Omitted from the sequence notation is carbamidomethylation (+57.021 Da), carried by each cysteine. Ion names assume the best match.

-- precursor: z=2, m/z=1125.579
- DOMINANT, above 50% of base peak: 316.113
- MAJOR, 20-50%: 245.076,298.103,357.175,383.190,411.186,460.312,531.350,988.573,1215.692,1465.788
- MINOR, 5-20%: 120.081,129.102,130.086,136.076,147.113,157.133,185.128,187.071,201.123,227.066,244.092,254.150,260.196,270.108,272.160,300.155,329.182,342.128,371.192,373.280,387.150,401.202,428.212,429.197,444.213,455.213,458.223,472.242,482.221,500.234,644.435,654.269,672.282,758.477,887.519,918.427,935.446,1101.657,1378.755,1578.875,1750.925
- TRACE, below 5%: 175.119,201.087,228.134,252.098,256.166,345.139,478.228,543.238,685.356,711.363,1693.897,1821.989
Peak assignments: 147.11 [y1], 260.20 [y2], 373.28 [y3], 460.31 [y4], 531.35 [y5], 644.44 [y6], 758.48 [y7], 887.52 [y8], 988.57 [y9], 1101.66 [y10], 1215.69 [y11], 1378.76 [y12], 1465.79 [y13], 1578.88 [y14], 1693.90 [y15], 1750.93 [y16], 245.08 [b2], 316.11 [b3], 429.20 [b4], 500.23 [b5], 672.28 [b7], 129.10 [y1-H2O], 130.09 [y1-NH3], 227.07 [b2-H2O], 298.10 [b3-H2O], 411.19 [b4-H2O], 482.22 [b5-H2O], 654.27 [b7-H2O], 401.20 [a4], 472.24 [a5], 157.13 [int(AL-CO)], 185.13 [int(AL)], 187.07 [int(DA)], 201.12 [int(IS)], 228.13 [int(NL)], 244.09 [int(EN)], 254.15 [int(IAS-H2O)], 256.17 [int(ALA)], 272.16 [int(IAS)], 300.16 [int(DAL)], 329.18 [int(NLT)], 345.14 [int(TEN)], 357.18 [int(ENI)], 371.19 [int(DALA)], 428.21 [int(ENIA)], 458.22 [int(NLTE)], 478.23 [int(ISYN)], 136.08 [imm Y]
Call: EDALAGDISYNLTENIASLIK
Confidence: very strong
Modified residues: none | Calculated monoisotopic mass: 2249.1427 Da | Intensity explained: 86% | Backbone bonds with an ion: 19 of 20

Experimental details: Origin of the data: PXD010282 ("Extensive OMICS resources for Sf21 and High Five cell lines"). Species in the dataset: Spodoptera frugiperda and Trichoplusia ni. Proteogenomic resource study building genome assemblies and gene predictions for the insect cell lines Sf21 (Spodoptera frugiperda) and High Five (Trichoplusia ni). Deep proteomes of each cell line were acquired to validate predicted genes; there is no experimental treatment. Experimental condition: strain: Sf21; material: cells; extract: tryptic peptides, high pH reversed-phase prefractionated; method: MaxQuant Andromeda peak list, HCD FTMS. The protease used was trypsin. Peaks come from MaxQuant's processed lists, in which most multiply charged fragments are given as 1+.